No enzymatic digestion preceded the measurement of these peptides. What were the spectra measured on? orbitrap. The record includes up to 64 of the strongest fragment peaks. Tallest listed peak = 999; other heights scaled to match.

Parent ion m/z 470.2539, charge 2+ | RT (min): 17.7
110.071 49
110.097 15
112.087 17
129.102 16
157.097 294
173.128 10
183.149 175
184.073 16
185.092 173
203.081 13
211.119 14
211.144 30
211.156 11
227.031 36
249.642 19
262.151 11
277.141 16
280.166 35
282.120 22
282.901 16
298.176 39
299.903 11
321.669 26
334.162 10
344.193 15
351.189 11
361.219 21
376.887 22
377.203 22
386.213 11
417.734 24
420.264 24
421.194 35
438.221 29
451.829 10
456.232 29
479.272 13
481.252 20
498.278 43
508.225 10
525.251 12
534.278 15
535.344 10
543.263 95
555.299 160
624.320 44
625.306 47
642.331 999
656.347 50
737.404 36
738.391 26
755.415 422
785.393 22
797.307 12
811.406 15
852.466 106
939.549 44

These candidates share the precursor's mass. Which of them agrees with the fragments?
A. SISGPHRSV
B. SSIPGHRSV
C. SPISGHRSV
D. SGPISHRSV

The answer is C. b and y ions matched to peaks: 4 for A, 5 for B, 10 for C and 4 for D.

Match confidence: 0.99
Peak identities: 361.219 is y3, 498.278 is y4, 249.642 is y4²⁺, 555.299 is y5, 642.331 is y6, 321.669 is y6²⁺, 755.415 is y7, 852.466 is y8, 185.092 is b2, 298.176 is b3, 344.193 is y3-NH3, 481.252 is y4-NH3, 624.320 is y6-H2O, 625.306 is y6-NH3, 737.404 is y7-H2O, 738.391 is y7-NH3, 417.734 is y8-H2O²⁺, 280.166 is b3-H2O, 157.097 is a2, 183.149 is PI-CO internal, 211.144 is PI internal, 282.120 is SGH internal, 351.189 is GHR internal, 438.221 is SGHR internal, 110.071 is Imm-H, 112.087 is Imm-R-NH3